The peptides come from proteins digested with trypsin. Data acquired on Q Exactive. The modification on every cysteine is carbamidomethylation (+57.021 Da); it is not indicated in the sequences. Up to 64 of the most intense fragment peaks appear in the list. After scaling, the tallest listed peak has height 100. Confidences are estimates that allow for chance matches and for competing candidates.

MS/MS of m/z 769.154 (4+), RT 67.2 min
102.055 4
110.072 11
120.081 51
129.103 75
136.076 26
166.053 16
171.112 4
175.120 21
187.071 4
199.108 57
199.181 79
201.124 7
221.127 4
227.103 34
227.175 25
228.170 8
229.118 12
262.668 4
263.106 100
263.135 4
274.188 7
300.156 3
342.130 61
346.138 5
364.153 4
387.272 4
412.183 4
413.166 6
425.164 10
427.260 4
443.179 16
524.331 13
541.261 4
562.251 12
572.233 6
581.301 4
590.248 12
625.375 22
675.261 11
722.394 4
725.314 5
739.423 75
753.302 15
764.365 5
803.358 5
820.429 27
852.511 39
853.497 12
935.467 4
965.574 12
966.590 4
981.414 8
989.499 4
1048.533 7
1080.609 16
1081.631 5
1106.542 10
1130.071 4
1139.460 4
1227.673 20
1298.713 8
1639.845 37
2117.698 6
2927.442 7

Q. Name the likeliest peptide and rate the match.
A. ILPEDTFYVEVKPEDAFDIINTHIVR
Reliability: 0.99

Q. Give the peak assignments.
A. 102.055: imm E, 110.072: imm H, 120.081: imm F, 136.076: imm Y, 175.120: y1, 187.071: DA internal, 199.108: PE-CO internal, 199.181: a2, 201.124: VE-CO internal, 227.103: PE internal, 227.175: b2, 228.170: VK internal, 229.118: VE internal, 262.668: y4^2+, 274.188: y2, 342.130: PED internal, 346.138: DTF-H2O internal, 364.153: DTF internal, 387.272: y3, 413.166: PEDA internal, 443.179: PEDT internal, 524.331: y4, 590.248: PEDTF internal, 625.375: y5, 675.261: PEDAFD internal, 722.394: y6-NH3, 739.423: y6, 820.429: y14^2+, 852.511: y7, 965.574: y8, 1080.609: y9, 1227.673: y10, 1298.713: y11, 1639.845: y14

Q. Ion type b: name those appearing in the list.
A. b2.

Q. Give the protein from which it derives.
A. NADH dehydrogenase (Quinone) (TPE_0918, S6A890, Treponema pedis), residues 52 to 77.

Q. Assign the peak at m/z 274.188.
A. m/z 274.188 = y2; the last 2 residues (VR), charge 1+.